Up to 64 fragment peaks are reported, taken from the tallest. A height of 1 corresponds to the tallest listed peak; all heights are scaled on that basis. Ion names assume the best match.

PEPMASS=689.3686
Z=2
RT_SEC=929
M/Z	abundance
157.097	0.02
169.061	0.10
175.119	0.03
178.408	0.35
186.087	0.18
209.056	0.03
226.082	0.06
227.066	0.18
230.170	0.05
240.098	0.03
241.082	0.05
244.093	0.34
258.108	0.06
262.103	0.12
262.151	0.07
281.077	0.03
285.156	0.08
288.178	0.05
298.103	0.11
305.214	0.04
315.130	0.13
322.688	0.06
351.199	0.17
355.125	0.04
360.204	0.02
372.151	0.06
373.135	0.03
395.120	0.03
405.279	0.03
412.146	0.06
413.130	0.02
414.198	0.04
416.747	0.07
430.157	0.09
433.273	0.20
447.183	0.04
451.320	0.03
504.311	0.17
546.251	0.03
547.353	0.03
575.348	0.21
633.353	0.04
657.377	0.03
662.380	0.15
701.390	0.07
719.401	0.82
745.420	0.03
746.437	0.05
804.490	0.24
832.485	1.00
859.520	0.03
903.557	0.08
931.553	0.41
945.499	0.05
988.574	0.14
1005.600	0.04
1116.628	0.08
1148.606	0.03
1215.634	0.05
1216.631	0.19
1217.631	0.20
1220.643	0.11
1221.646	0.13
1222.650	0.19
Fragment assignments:
- 157.10: int(VG)
- 186.09: int(GQ)
- 240.10: int(QE-H2O)
- 244.09: y2-H2O
- 258.11: int(QE)
- 262.10: y2
- 285.16: int(VGQ)
- 305.21: whole tag
- 315.13: int(GQE)
- 372.15: y3-H2O
- 373.14: y3-NH3
- 405.28: a1
- 414.20: int(VGQE)
- 430.16: y4-NH3
- 433.27: b1
- 447.18: y4
- 504.31: b2
- 546.25: y5
- 547.35: a3
- 575.35: b3
- 662.38: b4
- 701.39: b5-H2O
- 719.40: b5
- 804.49: a6
- 832.49: b6
- 903.56: a7
- 931.55: b7
- 988.57: b8
- 1116.63: b9
Candidates:
  [TMTpro]-QAASGLVGQEN - 99%
Explained intensity: 64%
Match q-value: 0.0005
Neutral mass: 1376.723 Da
Order not fixed by the main ion series: E10-N11

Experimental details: The analysed material came from Homo sapiens. The sample: strain: HCT116; material: cell lysate; extract: soluble fraction after 48-58 °C heat gradient; multiplexed treatments: water control, O-acetyl-ADP-ribose, ADP-ribose, nicotinamide, NAD, AMP (1 mM each). Protease for the digest: trypsin. Spectra were acquired by HCD fragmentation; the instrument was Orbitrap Fusion Lumos.